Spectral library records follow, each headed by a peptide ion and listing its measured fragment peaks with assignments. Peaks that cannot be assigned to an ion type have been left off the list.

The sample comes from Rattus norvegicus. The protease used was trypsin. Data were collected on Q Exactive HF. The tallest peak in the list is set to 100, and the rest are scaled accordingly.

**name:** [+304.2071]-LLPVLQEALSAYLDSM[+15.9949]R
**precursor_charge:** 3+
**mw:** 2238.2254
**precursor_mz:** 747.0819
peak m/z int assignment
1 136.076 19.2 Y immonium
2 175.119 7.7 y1
3 183.149 5.6 internal LP-CO
4 211.144 5.3 internal LP
5 242.150 12.0 internal LQ
6 258.109 14.1 internal QE
7 305.214 5.5 intact tag
8 329.146 4.7 internal QEA
9 345.188 8.8 y3-CH4SO
10 371.193 8.3 internal LQE
11 409.186 5.9 y3
12 418.298 15.8 b1
13 460.215 4.1 y4-CH4SO
14 524.213 4.8 y4
15 531.383 52.0 b2
16 573.299 6.2 y5-CH4SO
17 628.436 15.9 b3
18 699.509 7.4 a4
19 727.504 100.0 b4
20 736.363 18.0 y6-CH4SO
21 800.360 11.3 y6
22 807.399 17.1 y7-CH4SO
23 840.588 60.1 b5
24 871.398 9.5 y7
25 894.431 35.5 y8-CH4SO
26 958.430 17.8 y8
27 968.647 10.8 b6
28 1007.511 13.5 y9-CH4SO
29 1071.513 7.8 y9
30 1078.556 14.1 y10-CH4SO
31 1097.689 18.0 b7
32 1142.552 5.0 y10
33 1168.727 6.1 b8
34 1207.596 9.5 y11-CH4SO
35 1271.594 4.4 y11
36 2239.220 10.2 precursor
ID confidence: 0.99

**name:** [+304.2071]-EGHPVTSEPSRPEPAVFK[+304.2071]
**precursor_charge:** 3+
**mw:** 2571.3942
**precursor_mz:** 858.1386
peak m/z int assignment
1 110.071 4.6 H immonium
2 305.214 7.9 intact tag
3 434.257 18.0 b1
4 451.320 13.8 y1
5 491.278 13.1 b2
6 598.388 12.4 y2
7 600.342 25.8 a3
8 628.337 56.9 b3
9 697.456 6.0 y3
10 865.546 25.5 y5
11 1091.642 15.2 y7
12 1123.570 6.5 b8-H2O
13 1141.581 19.6 b8
14 1431.827 39.8 y10
15 1481.766 14.2 b11
16 1647.907 17.7 y12
17 1679.866 5.2 a13
18 1707.862 25.7 b13
19 1748.949 16.5 y13
20 1848.020 5.1 y14
21 1875.950 4.5 b15
22 1945.070 100.0 y15
23 1975.021 8.5 b16
24 2082.123 11.3 y16
25 2122.091 8.1 b17
26 2139.155 22.2 y17
ID confidence: 0.99

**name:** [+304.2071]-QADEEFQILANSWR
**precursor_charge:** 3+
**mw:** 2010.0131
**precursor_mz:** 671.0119
peak m/z int assignment
1 120.081 85.5 F immonium
2 158.092 2.7 y1-NH3
3 159.092 4.3 W immonium
4 175.119 10.3 y1
5 187.071 2.5 internal AD
6 241.082 2.5 internal EE-H2O
7 245.077 3.4 internal DE
8 259.092 3.7 internal EE
9 274.118 2.2 internal SW
10 276.134 11.9 internal FQ
11 305.214 4.0 intact tag
12 344.172 4.0 y2-NH3
13 361.198 4.1 y2
14 431.204 2.6 y3-NH3
15 433.273 16.7 b1
16 448.230 4.8 y3
17 504.310 12.2 b2
18 545.246 3.9 y4-NH3
19 562.273 14.5 y4
20 616.284 4.2 y5-NH3
21 619.337 34.0 b3
22 633.311 43.4 y5
23 720.385 5.7 a4
24 729.367 5.3 y6-NH3
25 746.395 66.5 y6
26 748.380 42.0 b4
27 842.452 2.5 y7-NH3
28 849.427 11.5 a5
29 859.412 5.2 b5-H2O
30 859.478 42.5 y7
31 877.422 100.0 b5
32 969.527 2.8 y8-H2O
33 970.511 10.3 y8-NH3
34 987.538 20.3 y8
35 996.496 4.5 a6
36 1006.478 1.8 b6-H2O
37 1024.491 19.9 b6
38 1124.555 2.8 a7
39 1134.612 5.8 y9
40 1152.549 14.5 b7
ID confidence: 0.99